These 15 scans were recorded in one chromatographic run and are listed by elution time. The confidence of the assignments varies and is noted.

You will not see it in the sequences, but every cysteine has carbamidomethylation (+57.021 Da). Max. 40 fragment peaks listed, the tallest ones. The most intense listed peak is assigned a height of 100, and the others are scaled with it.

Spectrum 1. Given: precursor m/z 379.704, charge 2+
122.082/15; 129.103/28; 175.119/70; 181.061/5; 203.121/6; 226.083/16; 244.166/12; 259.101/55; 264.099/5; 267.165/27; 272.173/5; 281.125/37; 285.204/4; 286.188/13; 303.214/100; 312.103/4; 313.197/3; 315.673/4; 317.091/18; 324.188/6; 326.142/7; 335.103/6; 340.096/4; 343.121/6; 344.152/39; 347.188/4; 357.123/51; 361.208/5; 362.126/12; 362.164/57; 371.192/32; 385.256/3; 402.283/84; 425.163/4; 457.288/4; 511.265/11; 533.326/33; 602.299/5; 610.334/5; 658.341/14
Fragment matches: 303.214: y2+; 402.283: y3+; 175.119: y1+; 357.123: b3+; 533.326: y4+; 371.192: p-NH3++; 267.165: y4++; 226.083: b2+; 286.188: y2-NH3+; 324.188: y5++; 315.673: y5-NH3++; 340.096: b3-NH3+; 285.204: y2-H2O+; 385.256: y3-NH3+
Peptide call: [Gln->pyro-Glu]-QNMVKR (almost certain, 99%)
From protein: Sorting nexin-9 (SNX9, Q9Y5X1); Taxon: Homo sapiens

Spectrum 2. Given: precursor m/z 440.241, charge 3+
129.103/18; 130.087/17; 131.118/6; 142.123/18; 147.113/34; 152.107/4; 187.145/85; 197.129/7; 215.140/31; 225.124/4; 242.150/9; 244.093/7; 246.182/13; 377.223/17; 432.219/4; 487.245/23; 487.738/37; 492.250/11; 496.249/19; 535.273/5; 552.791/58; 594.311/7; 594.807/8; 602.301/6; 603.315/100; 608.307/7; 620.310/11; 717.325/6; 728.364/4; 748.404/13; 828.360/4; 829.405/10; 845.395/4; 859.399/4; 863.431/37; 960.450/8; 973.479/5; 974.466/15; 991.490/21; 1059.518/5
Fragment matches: 603.315: y10++; 187.145: a2+; 552.791: y9++; 863.431: y7+; 487.738: y8-NH3++; 147.113: y1+; 215.140: b2+; 487.245: y8-H2O++; 991.490: y8+; 496.249: y8++; 129.103: y1-H2O+; 377.223: y3+; 130.087: y1-NH3+; 974.466: y8-NH3+; 748.404: y6+; 246.182: y2+; 620.310: y5+; 492.250: y4+; 242.150: LQ internal; 594.807: y10-NH3++; 197.129: b2-H2O+; 594.311: y10-H2O++; 244.093: QD internal; 973.479: y8-H2O+; 432.219: y7++
Peptide call: ITLQDKQN[Deamidated]MVK (highly likely, 95%)
From protein: Sorting nexin-9 (SNX9, Q9Y5X1); Taxon: Homo sapiens

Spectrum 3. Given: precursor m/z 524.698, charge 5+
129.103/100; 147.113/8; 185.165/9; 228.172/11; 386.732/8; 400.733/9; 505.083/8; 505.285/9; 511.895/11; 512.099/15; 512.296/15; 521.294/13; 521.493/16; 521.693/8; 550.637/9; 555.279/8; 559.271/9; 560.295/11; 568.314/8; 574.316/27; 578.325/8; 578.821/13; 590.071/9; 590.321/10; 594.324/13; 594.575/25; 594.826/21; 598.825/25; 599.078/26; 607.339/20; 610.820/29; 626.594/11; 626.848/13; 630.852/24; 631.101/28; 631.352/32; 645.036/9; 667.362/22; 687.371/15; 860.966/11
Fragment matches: 129.103: y1-H2O+; 610.820: y10++; 574.316: y15+++; 667.362: y11++; 607.339: y16+++; 521.493: p-NH3^5 isotope; 512.099: p-CH4SO^5 isotope; 512.296: p-CH4SO^5 2nd isotope; 687.371: b6+; 521.294: p-NH3^5; 578.821: y10-CH4SO++; 560.295: y9++; 860.966: y15++; 511.895: p-CH4SO^5; 228.172: b2+; 559.271: b5+; 645.036: y17+++; 550.637: y14+++; 400.733: b7++; 147.113: y1+; 521.693: p-NH3^5 2nd isotope
Peptide call: VKESDKLVATSKITLQDKQNM[Oxidation]VK (highly likely, 90%)
From protein: Sorting nexin-9 (SNX9, Q9Y5X1); Taxon: Homo sapiens

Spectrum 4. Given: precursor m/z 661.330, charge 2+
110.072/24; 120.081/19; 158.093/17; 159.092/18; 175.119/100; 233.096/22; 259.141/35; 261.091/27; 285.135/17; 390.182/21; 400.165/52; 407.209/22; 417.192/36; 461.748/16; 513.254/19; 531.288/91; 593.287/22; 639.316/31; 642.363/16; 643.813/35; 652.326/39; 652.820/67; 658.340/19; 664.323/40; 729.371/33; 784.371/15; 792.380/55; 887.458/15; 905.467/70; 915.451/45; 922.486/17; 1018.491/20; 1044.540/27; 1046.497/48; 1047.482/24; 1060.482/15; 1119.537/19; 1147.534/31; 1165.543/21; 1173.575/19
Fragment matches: 175.119: y1+; 531.288: y8++; 905.467: y7+; 652.820: p-NH3++; 792.380: y6+; 400.165: b3-NH3+; 1046.497: b8+; 915.451: b7+; 664.323: y5+; 652.326: p-H2O++; 417.192: b3+; 259.141: y2-NH3+; 729.371: b6+; 1147.534: b9+; 261.091: b2+; 1044.540: y8-NH3+; 407.209: y3+; 233.096: a2+; 593.287: y4+; 390.182: y3-NH3+; 1018.491: a8+; 513.254: b4-NH3+; 1173.575: y9-NH3+; 658.340: b5+; 159.092: imm. W; 158.093: y1-NH3+; 887.458: y7-H2O+
Peptide call: MERLQAWMTR (almost certain, 99%)
From protein: Sorting nexin-9 (SNX9, Q9Y5X1); Taxon: Homo sapiens

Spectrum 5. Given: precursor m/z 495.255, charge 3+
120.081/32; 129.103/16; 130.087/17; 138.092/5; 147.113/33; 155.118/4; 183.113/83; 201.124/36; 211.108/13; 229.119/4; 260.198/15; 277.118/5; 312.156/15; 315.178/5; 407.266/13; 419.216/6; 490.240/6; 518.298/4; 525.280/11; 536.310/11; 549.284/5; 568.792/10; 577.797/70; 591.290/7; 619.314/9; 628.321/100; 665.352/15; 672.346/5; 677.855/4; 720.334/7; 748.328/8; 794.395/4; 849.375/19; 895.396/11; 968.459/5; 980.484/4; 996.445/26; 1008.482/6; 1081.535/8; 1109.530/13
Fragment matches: 628.321: y10++; 577.797: y9++; 201.124: a2+; 147.113: y1+; 120.081: imm. F; 130.087: y1-NH3+; 129.103: y1-H2O+; 312.156: b3-H2O+; 260.198: y2+; 665.352: y5+; 407.266: y3+; 211.108: b2-H2O+; 525.280: b5-H2O+; 536.310: y4+; 568.792: y9-H2O++; 619.314: y10-H2O++; 419.216: y10+++; 490.240: GRFE internal; 277.118: FE internal; 549.284: y8++; 315.178: TGR internal; 672.346: b6-H2O+; 229.119: b2+; 794.395: y6+; 677.855: y11++; 518.298: y4-H2O+
Peptide call: Q[Deamidated]VTGRFEEEFIK (almost certain, 99%)
From protein: Sorting nexin-9 (SNX9, Q9Y5X1); Taxon: Homo sapiens

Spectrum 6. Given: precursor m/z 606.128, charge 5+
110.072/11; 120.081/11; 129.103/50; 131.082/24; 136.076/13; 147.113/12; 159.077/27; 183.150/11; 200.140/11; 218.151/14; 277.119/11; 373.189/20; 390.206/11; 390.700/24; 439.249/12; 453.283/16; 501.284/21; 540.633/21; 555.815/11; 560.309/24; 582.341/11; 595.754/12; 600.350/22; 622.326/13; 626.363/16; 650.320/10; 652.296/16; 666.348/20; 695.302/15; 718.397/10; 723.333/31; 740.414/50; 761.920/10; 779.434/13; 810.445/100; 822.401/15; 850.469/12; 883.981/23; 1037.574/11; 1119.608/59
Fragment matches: 810.445: y15++; 1119.608: y10+; 740.414: y20+++; 129.103: y1-H2O+; 159.077: b2+; 560.309: y10++; 131.082: a2+; 883.981: y16++; 600.350: PLNKF internal; 501.284: PGFAK internal; 540.633: y15+++; 373.189: PGFA internal; 453.283: PLNK internal; 695.302: b7+; 218.151: y2+; 136.076: imm. Y; 622.326: b12-NH3++; 147.113: y1+; 120.081: imm. F; 200.140: y2-H2O+; 761.920: y14++
Peptide call: ASSSSM[Oxidation]KIPLNKFPGFAKPGTEQYLLAK (highly likely, 90%)
From protein: Sorting nexin-9 (SNX9, Q9Y5X1); Taxon: Homo sapiens

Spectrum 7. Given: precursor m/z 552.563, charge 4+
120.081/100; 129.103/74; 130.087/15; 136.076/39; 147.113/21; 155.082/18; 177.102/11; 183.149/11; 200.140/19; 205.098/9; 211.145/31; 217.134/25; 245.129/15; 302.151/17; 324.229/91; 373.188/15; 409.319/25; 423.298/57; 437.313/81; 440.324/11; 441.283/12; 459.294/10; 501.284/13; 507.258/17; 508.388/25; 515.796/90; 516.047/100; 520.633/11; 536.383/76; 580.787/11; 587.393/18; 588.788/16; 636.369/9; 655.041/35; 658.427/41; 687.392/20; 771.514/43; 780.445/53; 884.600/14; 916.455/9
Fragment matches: 120.081: imm. F; 516.047: y19++++ isotope; 515.796: y19++++; 129.103: y1-H2O+; 780.445: y14++; 771.514: y7+; 658.427: y6+; 136.076: imm. Y; 655.041: y18+++; 217.134: a2+; 147.113: y1+; 687.392: y19+++; 200.140: y2-H2O+; 587.393: y5+; 302.151: b3+; 373.188: PGFA internal; 130.087: y1-NH3+; 245.129: b2+; 884.600: y8+; 501.284: PGFAK internal; 441.283: y4-H2O+; 520.633: y14+++; 580.787: b11++; 459.294: y4+
Peptide call: FPGFAKPGTEQYLLAKQLAK (almost certain, 99%)
From protein: Sorting nexin-9 (SNX9, Q9Y5X1); Taxon: Homo sapiens

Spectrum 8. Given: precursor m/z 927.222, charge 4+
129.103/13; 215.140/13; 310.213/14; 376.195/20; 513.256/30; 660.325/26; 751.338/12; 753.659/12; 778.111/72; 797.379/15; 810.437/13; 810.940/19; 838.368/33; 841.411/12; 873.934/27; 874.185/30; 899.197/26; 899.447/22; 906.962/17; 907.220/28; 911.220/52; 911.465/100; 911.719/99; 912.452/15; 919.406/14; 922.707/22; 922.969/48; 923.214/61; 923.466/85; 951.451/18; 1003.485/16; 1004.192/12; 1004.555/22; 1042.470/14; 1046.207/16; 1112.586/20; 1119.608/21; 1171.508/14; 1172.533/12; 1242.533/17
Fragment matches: 911.465: p-CH4SO++++ isotope; 911.719: p-CH4SO++++ 2nd isotope; 923.466: p-NH3++++ 2nd isotope; 923.214: p-NH3++++ isotope; 911.220: p-CH4SO++++; 922.969: p-NH3++++; 513.256: y4+; 660.325: y5+; 922.707: p-H2O++++; 376.195: y3+; 1242.533: y10+; 797.379: y6+; 1171.508: y9+; 1042.470: y8+; 310.213: b3-H2O+; 215.140: b2+; 810.437: b7-NH3+
Peptide call: ITLQDKQNMVKRVSIM[Oxidation]SYALQAEMNHFHSNR (about even, 50%); ITLQDKQNM[Oxidation]VKRVSIMSYALQAEMNHFHSNR (about even, 40%)
The peaks do not settle the modification site.
From protein: Sorting nexin-9 (SNX9, Q9Y5X1); Taxon: Homo sapiens

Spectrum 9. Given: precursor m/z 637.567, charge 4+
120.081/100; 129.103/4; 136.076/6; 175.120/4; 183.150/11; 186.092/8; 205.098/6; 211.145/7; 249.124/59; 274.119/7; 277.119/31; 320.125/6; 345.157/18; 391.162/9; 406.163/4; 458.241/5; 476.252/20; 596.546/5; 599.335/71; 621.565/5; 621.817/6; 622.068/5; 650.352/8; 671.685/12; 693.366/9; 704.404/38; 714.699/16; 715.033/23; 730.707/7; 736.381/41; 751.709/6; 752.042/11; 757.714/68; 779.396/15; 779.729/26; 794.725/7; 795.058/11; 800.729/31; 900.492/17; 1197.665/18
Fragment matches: 120.081: imm. F; 757.714: y17+++; 249.124: a2+; 800.729: y18+++; 277.119: b2+; 715.033: y16+++ isotope; 714.699: y16+++; 671.685: y15+++; 621.817: p-CH4SO++++ isotope; 622.068: p-CH4SO++++ 2nd isotope; 621.565: p-CH4SO++++; 175.120: y1+; 406.163: b3+
Peptide call: FEEEFIKMRMERLQAWM[Oxidation]TR (about even, 50%); FEEEFIKM[Oxidation]RMERLQAWMTR (less likely, 20%); FEEEFIKMRM[Oxidation]ERLQAWMTR (less likely, 15%)
The peaks do not settle the modification site.
From protein: Sorting nexin-9 (SNX9, Q9Y5X1); Taxon: Homo sapiens

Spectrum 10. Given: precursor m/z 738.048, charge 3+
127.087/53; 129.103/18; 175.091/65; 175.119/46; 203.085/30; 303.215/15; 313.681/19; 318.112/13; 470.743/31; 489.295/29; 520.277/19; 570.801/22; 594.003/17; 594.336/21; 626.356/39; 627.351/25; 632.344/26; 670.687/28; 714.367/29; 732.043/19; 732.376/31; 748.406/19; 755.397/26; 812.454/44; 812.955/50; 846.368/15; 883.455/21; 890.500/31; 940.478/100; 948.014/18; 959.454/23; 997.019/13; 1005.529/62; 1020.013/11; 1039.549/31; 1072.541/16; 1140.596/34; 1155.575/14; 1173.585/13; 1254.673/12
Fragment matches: 940.478: y7+; 175.091: a2+; 1005.529: y17++; 812.955: y13++ isotope; 175.119: y1+; 812.454: y13++; 626.356: y4+; 1140.596: y9+; 732.376: p-NH3+++; 470.743: y7++; 1039.549: y8+; 890.500: y15++; 203.085: b2+; 714.367: y18+++; 489.295: y3+; 670.687: y17+++; 755.397: y5+; 632.344: y16+++; 959.454: b9+; 570.801: y9++; 883.455: y6+; 520.277: y8++; 313.681: y4++; 748.406: y12++; 732.043: p-H2O+++; 948.014: y16++; 1072.541: b10+; 303.215: y2+; 846.368: b8+; 1155.575: b11-H2O+; 1173.585: b11+; 318.112: b3+; 997.019: y17-NH3++
Peptide call: AMDDGVKELLTVGQEHWKR (almost certain, 99%)
From protein: Sorting nexin-9 (SNX9, Q9Y5X1); Taxon: Homo sapiens

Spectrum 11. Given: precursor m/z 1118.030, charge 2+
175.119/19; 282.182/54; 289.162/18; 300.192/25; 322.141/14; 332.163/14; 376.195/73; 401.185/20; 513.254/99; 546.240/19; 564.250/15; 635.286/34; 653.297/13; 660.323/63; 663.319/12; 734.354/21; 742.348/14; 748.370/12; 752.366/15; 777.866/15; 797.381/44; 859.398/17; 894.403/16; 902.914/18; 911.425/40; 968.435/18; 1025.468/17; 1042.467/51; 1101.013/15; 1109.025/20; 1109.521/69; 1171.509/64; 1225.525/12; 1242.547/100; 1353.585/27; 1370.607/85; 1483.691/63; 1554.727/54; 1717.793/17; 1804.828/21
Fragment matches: 1242.547: y10+; 513.254: y4+; 1370.607: y11+; 376.195: y3+; 1109.521: p-NH3++; 1171.509: y9+; 1483.691: y12+; 660.323: y5+; 282.182: b3-H2O+; 1554.727: y13+; 1042.467: y8+; 797.381: y6+; 911.425: y7+; 1353.585: y11-NH3+; 300.192: b3+; 1804.828: y15+; 734.354: b7-H2O+; 1109.025: p-H2O++; 175.119: y1+; 968.435: y16++; 902.914: y15++; 289.162: y2+; 1717.793: y14+; 859.398: y14++; 894.403: y7-NH3+; 752.366: b7+; 777.866: y13++; 332.163: SIM internal; 322.141: SYA internal; 742.348: y12++; 663.319: b6-H2O+; 1225.525: y10-NH3+
Peptide call: VSIMSYALQAEMNHFHSNR (almost certain, 99%)
From protein: Sorting nexin-9 (SNX9, Q9Y5X1); Taxon: Homo sapiens

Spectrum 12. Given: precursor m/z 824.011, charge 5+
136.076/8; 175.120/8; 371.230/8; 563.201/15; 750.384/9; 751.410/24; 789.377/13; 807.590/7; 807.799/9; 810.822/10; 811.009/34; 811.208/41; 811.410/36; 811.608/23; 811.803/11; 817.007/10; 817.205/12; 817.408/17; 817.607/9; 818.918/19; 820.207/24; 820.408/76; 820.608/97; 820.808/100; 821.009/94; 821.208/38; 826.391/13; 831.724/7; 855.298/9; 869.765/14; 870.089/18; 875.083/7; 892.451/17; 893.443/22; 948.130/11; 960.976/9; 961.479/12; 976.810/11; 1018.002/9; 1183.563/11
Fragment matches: 820.808: p-NH3^5 2nd isotope; 820.608: p-NH3^5 isotope; 821.009: p-NH3^5 3rd isotope; 820.408: p-NH3^5; 751.410: y6+; 820.207: p-H2O^5; 893.443: y22+++; 818.918: y13++; 892.451: y14++; 869.765: y21+++; 789.377: y19+++; 961.479: y15++ isotope; 976.810: y24+++; 1183.563: y19++; 960.976: y15++; 750.384: y12++; 1018.002: y16++; 136.076: imm. Y; 175.120: y1+
Peptide call: QNMVKRVSIMSYALQAEMNHFHSNRIYDYNSVIR as its M+1 isotope (less likely, 35%); Q[Deamidated]NMVKRVSIMSYALQAEMNHFHSNRIYDYNSVIR (less likely, 20%); QN[Deamidated]MVKRVSIMSYALQAEMNHFHSNRIYDYNSVIR (less likely, 15%); QNMVKRVSIMSYALQ[Deamidated]AEMNHFHSNRIYDYNSVIR (less likely, 15%)
From protein: Sorting nexin-9 (SNX9, Q9Y5X1); Taxon: Homo sapiens

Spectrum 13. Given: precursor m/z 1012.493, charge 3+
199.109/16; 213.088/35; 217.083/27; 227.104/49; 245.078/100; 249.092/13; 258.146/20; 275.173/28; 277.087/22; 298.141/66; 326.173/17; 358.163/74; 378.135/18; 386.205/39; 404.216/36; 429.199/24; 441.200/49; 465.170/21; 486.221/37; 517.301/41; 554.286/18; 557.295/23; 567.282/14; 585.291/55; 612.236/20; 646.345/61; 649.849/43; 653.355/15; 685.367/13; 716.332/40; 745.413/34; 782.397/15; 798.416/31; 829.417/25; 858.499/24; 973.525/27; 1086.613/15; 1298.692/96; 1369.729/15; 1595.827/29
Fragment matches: 245.078: b2+; 1298.692: y11+; 358.163: b3+; 298.141: PEA internal; 646.345: y5+; 585.291: b6+; 441.200: PDLD internal; 227.104: EP internal; 649.849: y11++; 517.301: y4+; 716.332: b7+; 386.205: y3-H2O+; 486.221: b5+; 404.216: y3+; 213.088: PD internal; 745.413: y6+; 798.416: y14++; 1595.827: y14+; 275.173: y2+; 217.083: a2+; 973.525: y8+; 829.417: b8+; 429.199: b4+; 858.499: y7+; 557.295: a6+; 277.087: M[Oxidation]E internal; 465.170: STM[Oxidation]E internal; 258.146: y2-NH3+; 554.286: PDLDL internal; 378.135: TM[Oxidation]E internal; 326.173: PDL internal; 199.109: EP-CO internal; 1086.613: y9+; 653.355: PDLDLV internal; 1369.729: y12+; 567.282: b6-H2O+; 685.367: y12++; 249.092: TM[Oxidation] internal
Peptide call: DELAGVMIFSTM[Oxidation]EPEAPDLDLVEIEQK (almost certain, 99%)
From protein: Sorting nexin-9 (SNX9, Q9Y5X1); Taxon: Homo sapiens

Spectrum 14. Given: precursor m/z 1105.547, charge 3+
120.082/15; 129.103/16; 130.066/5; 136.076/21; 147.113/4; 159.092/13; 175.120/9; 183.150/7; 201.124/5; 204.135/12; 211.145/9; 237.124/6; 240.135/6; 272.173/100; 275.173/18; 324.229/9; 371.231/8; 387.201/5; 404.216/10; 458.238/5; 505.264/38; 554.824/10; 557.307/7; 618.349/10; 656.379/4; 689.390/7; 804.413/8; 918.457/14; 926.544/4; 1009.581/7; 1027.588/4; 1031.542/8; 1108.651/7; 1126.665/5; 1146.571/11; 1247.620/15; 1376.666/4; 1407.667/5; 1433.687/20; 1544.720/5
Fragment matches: 505.264: y5+; 136.076: imm. Y; 1433.687: y14+; 275.173: y3+; 129.103: a1+; 120.082: imm. F; 1247.620: y12+; 918.457: y9+; 204.135: y2+; 1146.571: y11+; 554.824: b11-NH3++; 404.216: y4+; 618.349: y6+; 804.413: y8+; 1031.542: y10+; 1108.651: b11-NH3+; 689.390: y7+; 1009.581: b10-NH3+; 201.124: SL internal; 1544.720: y15-NH3+; 147.113: y1+; 1376.666: y13+
Peptide call: [Carbamyl]-IGKALQSLATVFSSSGYQGETDLNDAITEAGK (highly likely, 85%); something unlisted (less likely, 15%)
From protein: Sorting nexin-9 (SNX9, Q9Y5X1); Taxon: Homo sapiens

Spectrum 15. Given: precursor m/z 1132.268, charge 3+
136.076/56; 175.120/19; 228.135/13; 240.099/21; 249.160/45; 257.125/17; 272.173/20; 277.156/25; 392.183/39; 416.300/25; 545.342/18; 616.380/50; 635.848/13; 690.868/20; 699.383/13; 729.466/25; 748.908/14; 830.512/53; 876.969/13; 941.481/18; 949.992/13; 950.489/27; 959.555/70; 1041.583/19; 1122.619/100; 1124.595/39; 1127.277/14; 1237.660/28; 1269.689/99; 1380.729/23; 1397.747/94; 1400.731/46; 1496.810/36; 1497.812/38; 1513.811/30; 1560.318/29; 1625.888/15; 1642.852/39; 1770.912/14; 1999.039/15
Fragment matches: 1122.619: y9+; 1269.689: y10+; 1397.747: y11+; 959.555: y8+; 136.076: imm. Y; 830.512: y7+; 616.380: y5+; 1400.731: b11+; 249.160: a2+; 392.183: b3+; 1642.852: b13+; 1497.812: y12+ isotope; 1496.810: y12+; 1513.811: b12+; 1237.660: b10+; 950.489: b15++ isotope; 416.300: y3+; 729.466: y6+; 277.156: b2+; 1380.729: y11-NH3+; 690.868: y11-NH3++; 175.120: y1+; 545.342: y4+; 257.125: QQ internal; 1770.912: b14+; 748.908: y12++; 228.135: QV internal; 699.383: y11++; 876.969: y14++; 949.992: b15++
Peptide call: IYDYNSVIRLYLEQQVQFYETIAEKLR (almost certain, 99%)
From protein: Sorting nexin-9 (SNX9, Q9Y5X1); Taxon: Homo sapiens

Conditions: organism=Homo sapiens. Digested with trypsin. Which fragmentation method? HCD.